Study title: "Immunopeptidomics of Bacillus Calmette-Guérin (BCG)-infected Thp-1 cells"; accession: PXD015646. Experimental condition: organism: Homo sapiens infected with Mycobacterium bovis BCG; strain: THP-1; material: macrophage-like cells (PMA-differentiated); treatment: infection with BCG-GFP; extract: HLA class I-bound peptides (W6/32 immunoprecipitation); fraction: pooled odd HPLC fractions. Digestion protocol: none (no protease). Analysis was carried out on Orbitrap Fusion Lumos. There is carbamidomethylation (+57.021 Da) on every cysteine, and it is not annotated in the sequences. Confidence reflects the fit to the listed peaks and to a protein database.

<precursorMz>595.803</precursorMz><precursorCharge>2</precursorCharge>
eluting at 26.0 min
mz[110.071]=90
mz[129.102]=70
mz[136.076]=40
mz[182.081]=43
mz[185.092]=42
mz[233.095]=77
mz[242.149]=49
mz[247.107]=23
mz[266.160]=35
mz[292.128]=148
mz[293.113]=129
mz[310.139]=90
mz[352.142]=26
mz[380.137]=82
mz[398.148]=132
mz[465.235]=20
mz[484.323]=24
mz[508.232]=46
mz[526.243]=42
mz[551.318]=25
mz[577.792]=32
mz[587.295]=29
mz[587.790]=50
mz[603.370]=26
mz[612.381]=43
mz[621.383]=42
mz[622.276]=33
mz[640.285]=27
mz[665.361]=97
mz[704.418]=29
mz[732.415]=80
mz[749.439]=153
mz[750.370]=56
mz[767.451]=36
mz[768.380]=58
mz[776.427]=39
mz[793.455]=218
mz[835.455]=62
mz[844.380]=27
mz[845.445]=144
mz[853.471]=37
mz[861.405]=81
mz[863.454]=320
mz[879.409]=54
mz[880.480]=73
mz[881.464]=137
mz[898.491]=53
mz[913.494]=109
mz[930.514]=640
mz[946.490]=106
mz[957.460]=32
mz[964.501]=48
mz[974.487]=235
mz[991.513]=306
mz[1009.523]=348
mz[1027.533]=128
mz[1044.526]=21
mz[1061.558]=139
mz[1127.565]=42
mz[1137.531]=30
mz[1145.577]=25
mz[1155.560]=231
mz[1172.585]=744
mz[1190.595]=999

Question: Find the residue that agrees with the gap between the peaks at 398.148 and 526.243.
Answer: Spacing 128.095 -> lysine (K), residue mass 128.095.

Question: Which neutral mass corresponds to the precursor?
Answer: In daltons, 1189.591, from (m/z − 1.00728) × 2.

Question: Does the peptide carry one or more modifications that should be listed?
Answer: Negative.

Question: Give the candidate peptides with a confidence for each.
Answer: EMHKNKLQY
Estimated probability: 0.99
Close rivals: none close

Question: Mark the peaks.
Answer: 110.071 imm H, 136.076 imm Y, 182.081 y1, 233.095 a2, 242.149 internal LQ, 266.160 internal HK, 292.128 y2-H2O, 293.113 y2-NH3, 310.139 y2, 380.137 b3-H2O, 398.148 b3, 484.323 internal KNKL, 508.232 b4-H2O, 526.243 b4, 551.318 y4, 622.276 b5-H2O, 640.285 b5, 665.361 y5, 750.370 b6-H2O, 768.380 b6, 776.427 y6-NH3, 793.455 y6, 853.471 a7, 863.454 b7-H2O, 881.464 b7, 913.494 y7-NH3, 930.514 y7, 991.513 b8-H2O, 1009.523 b8, 1044.526 y8-NH3, 1061.558 y8, 1190.595 precursor

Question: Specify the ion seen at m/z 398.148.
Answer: The peak at m/z 398.148 comes from b3, that is, the first 3 residues (EMH), charge 1+.

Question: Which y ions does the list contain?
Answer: y1, y2, y4, y5, y6, y7 and y8.

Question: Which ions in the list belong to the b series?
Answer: b3, b4, b5, b6, b7 and b8.

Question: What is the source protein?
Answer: DNA-dependent protein kinase catalytic subunit (PRKDC, P78527, Homo sapiens), residues 332 to 340.